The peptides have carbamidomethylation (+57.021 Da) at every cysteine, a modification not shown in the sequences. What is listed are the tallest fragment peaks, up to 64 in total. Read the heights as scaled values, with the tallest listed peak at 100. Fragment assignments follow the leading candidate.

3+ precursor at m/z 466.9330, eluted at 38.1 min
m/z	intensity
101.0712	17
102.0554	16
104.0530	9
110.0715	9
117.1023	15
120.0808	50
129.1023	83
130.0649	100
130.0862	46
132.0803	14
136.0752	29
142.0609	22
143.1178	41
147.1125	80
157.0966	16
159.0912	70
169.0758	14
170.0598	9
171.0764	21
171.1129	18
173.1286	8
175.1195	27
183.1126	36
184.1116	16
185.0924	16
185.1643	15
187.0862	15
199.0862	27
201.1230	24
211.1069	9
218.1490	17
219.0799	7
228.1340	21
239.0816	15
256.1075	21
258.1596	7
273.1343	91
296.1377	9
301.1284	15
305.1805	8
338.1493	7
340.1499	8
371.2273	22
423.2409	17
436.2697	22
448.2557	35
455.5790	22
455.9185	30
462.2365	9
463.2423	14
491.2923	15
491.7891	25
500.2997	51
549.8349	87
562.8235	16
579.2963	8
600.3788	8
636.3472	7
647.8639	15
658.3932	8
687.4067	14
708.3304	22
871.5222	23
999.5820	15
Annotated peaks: 273.1343 a2, 549.8349 y10^2+, 129.1023 y1-18, 147.1125 y1, 159.0912 imm(W), 500.2997 y9^2+, 130.0862 y1-17, 491.7891 y9-17^2+, 201.1230 y2-17, 871.5222 y8, 436.2697 y8^2+, 218.1490 y2, 101.0712 imm(Q), 999.5820 y9, 301.1284 b2, 491.2923 y9-18^2+, 305.1805 y3
Suggested sequence: NWVQTLRPVSAK (99%)
Chemical formula: C63H103N19O17 | Bond coverage: 6 of 11 | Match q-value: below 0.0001 | Protein: Tripeptidyl-peptidase 2 (TPP2, P29144) | Location: 792-803 | Organism: Homo sapiens | Residues whose order the peaks leave open: N1-W2, T5-V9

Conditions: In terms of species, the sample is from Homo sapiens. Experimental condition: strain: M9-ENL1; material: cell lysate; extract: neutravidin pull-down with biotinylated micheliolide probe. Digestion was done with trypsin. Measured on Q Exactive Plus (HCD).